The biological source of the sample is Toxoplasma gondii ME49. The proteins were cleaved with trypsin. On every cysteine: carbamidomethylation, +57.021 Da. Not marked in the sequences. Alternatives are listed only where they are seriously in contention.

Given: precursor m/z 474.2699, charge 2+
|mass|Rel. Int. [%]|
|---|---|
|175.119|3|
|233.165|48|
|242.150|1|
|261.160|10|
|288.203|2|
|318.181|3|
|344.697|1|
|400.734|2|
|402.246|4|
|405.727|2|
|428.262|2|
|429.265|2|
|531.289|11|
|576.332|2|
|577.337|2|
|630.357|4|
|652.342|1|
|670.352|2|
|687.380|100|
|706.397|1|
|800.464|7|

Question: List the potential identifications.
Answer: FIGVENLR [99%]

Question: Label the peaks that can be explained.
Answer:
  175.119 y1+
  233.165 a2+
  261.160 b2+
  288.203 y2+
  318.181 b3+
  400.734 y7++
  402.246 y3+
  531.289 y4+
  630.357 y5+
  670.352 y6-NH3+
  687.380 y6+
  800.464 y7+

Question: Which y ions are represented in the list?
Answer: y1, y2, y3, y4, y5, y6 and y7.